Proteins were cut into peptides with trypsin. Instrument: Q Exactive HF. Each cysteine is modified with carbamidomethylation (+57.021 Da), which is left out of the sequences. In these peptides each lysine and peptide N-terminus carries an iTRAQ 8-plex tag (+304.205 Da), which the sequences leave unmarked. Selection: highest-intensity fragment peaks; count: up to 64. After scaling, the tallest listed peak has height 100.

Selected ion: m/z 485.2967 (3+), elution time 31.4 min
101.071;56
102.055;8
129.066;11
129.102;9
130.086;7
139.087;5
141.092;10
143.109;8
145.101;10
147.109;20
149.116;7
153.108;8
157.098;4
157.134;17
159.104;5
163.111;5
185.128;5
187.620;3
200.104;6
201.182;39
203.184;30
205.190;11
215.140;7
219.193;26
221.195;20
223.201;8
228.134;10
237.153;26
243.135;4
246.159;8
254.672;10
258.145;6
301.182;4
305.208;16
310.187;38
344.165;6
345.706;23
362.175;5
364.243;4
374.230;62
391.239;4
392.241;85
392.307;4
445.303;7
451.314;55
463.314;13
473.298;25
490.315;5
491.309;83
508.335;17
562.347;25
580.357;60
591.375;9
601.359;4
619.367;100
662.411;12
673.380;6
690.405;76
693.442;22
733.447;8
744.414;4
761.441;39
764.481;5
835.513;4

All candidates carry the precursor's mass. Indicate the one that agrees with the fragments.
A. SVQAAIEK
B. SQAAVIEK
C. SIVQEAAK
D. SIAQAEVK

Answer: A

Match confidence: firm
Annotation:
imm(Q): 101.071
imm(E): 102.055
int(AI-CO): 157.134
int(AI): 185.128
int(VQ): 228.134
int(IE): 243.135
tag ion: 305.208
a1: 364.243
y4-NH3 2+: 374.230
b1: 392.241
y1: 451.314
a2: 463.314
b2-H2O: 473.298
b2: 491.309
y2-H2O: 562.347
y2: 580.357
a3: 591.375
b3-H2O: 601.359
b3: 619.367
a4: 662.411
b4-NH3: 673.380
b4: 690.405
y3: 693.442
a5: 733.447
b5-NH3: 744.414
b5: 761.441
y4: 764.481
y5: 835.513